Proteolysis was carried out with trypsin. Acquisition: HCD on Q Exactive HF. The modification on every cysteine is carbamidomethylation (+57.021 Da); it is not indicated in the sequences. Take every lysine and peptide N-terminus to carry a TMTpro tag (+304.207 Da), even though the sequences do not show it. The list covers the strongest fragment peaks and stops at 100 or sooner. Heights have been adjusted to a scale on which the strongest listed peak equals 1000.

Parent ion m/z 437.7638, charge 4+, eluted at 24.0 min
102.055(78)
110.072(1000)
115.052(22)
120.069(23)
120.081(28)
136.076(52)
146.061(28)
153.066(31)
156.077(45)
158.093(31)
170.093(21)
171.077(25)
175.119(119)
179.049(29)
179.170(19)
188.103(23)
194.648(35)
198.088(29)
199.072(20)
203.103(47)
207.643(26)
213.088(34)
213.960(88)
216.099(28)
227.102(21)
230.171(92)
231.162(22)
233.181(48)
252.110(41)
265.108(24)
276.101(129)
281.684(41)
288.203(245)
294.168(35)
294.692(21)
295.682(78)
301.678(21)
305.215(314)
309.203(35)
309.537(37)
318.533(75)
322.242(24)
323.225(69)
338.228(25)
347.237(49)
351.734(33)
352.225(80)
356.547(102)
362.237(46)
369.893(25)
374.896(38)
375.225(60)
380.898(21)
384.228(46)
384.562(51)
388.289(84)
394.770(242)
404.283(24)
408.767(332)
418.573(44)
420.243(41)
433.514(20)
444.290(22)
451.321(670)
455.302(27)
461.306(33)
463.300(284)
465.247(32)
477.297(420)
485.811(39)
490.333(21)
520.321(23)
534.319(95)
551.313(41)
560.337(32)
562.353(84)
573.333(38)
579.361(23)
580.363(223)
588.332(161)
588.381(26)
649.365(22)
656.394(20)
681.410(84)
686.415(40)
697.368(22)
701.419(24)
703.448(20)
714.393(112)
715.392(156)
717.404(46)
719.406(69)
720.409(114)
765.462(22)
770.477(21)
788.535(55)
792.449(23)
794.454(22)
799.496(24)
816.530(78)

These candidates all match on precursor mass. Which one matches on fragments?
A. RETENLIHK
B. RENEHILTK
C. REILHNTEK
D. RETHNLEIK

C

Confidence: 99%
Explained peaks: 102.055 [imm(E)]; 110.072 [imm(H)]; 188.103 [internal NT-CO]; 198.088 [internal NT-H2O]; 216.099 [internal NT]; 231.162 [b1++]; 252.110 [internal HN]; 295.682 [b2++]; 305.215 [intact tag]; 318.533 [b5+++]; 352.225 [b3++]; 356.547 [b6+++]; 408.767 [b4++]; 451.321 [y1+]; 477.297 [b5++]; 534.319 [b6++]; 562.353 [y2-H2O+]; 573.333 [b2-NH3+]; 580.363 [y2+]; 649.365 [b8++]; 681.410 [y3+]; 686.415 [b3-NH3+]; 703.448 [b3+]; 788.535 [a4+]; 799.496 [b4-NH3+]; 816.530 [b4+]